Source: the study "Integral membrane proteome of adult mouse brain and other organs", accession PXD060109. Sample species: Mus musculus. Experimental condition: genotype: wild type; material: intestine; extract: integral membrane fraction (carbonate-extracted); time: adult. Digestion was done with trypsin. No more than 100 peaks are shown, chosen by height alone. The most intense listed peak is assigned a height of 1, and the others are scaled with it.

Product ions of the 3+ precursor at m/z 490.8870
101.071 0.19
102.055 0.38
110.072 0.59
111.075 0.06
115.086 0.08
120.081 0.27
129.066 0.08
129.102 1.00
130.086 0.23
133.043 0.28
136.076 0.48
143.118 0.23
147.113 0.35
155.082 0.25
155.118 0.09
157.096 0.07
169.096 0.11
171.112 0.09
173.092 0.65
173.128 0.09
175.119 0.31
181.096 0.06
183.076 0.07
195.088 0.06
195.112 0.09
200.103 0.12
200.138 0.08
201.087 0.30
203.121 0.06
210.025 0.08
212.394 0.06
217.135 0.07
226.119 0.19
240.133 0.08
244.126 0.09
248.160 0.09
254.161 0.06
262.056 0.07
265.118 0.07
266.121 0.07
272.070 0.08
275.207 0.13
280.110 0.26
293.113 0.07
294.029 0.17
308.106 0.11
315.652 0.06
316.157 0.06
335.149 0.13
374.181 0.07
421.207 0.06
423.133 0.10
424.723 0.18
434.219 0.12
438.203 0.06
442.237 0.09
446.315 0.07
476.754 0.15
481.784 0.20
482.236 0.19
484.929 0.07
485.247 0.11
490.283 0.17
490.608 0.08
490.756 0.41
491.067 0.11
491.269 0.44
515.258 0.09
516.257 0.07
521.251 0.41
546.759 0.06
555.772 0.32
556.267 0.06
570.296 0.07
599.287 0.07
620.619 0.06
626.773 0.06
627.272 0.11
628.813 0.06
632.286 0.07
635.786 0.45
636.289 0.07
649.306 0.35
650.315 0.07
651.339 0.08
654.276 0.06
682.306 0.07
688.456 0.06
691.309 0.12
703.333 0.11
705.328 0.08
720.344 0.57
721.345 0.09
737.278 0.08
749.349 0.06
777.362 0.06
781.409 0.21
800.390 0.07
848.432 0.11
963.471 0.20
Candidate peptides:
1) AEC[Carbamidomethyl]FDKAQSVC[Carbamidomethyl]R (near certain, 99%)
Mods: carbamidomethylation on C3 and carbamidomethylation on C11
Calculated monoisotopic mass: 1469.6391 Da
Explained intensity: 38%
Cleavages seen: 10 of 11
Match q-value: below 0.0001
Species: Mus musculus
Neutral mass: 1469.639 Da
Order taken from the database: A1-E2
Peak identities:
- Q immonium, 101.071
- E immonium, 102.055
- F immonium, 120.081
- C(cam) immonium, 133.043
- a2, 173.092
- y1, 175.119
- b2-H2O, 183.076
- b2, 201.087
- y2, 335.149
- internal C[Carbamidomethyl]FD, 423.133
- y7^2, 424.723
- y3, 434.219
- y8^2, 482.236
- y4, 521.251
- y9^2, 555.772
- y10-NH3^2, 627.272
- y5-NH3, 632.286
- y10^2, 635.786
- y10^2 isotope, 636.289
- y5, 649.306
- y5 isotope, 650.315
- y11-H2O^2, 691.309
- y6, 720.344
- y6 isotope, 721.345
- y7, 848.432
- y8, 963.471